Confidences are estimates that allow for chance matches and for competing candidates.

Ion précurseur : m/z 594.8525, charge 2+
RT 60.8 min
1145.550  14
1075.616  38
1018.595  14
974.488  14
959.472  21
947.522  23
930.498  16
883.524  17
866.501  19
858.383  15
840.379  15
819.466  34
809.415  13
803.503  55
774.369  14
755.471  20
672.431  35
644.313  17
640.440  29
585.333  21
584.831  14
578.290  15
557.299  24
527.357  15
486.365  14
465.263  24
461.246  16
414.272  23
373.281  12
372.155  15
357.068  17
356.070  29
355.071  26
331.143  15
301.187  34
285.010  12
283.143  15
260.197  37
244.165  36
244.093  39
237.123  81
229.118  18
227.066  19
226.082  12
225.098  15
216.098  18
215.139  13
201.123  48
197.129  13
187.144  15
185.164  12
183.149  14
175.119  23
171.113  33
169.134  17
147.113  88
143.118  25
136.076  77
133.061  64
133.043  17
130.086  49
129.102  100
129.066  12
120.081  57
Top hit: LGSQYLIIGPK
Certainty: very high, 99%
Calculated monoisotopic mass: 1187.6914 Da
Bond coverage: 9 of 10
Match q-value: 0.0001
Protein match: Complement component c3b, tandem duplicate 1 (LOC127354096, A0A8C4GSL5)
Residues: 1715-1725
Taxon: Dicentrarchus labrax
Order not fixed by the main ion series: S3-Q4
Interpreted peaks:
y(1) +K: 147.113
y(2) +P: 244.165
y(3) +G: 301.187
y(4) +I: 414.272
y(5) +I: 527.357
y(6) +L: 640.440
y(7) +Y: 803.503
y(9) +SQ: 1018.595
y(10) +G: 1075.616
b(2) +LG: 171.113
y(1)-H2O: 129.102
y(1)-NH3: 130.086
a(2): 143.118
Y immonium: 136.076
Probable second peptide in the scan: DQQM(ox)ADLILK [z=2] - b(2) 244.093, y(2) 260.197, y(3) 373.281, y(4) 486.365, y(6) 672.431, y(7) 819.466, y(8) 947.522

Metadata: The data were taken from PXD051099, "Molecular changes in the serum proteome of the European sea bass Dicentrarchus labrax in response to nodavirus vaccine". The sample was prepared from Dicentrarchus labrax. The study characterises the serum proteome of European sea bass by shotgun proteomics and compares serum from fish vaccinated against red-spotted grouper nervous necrosis nodavirus (RGNNV) with serum from unvaccinated fish. Sample conditions: material: blood serum. The peptides result from digestion with trypsin. The peptides were measured on Orbitrap Exploris 480.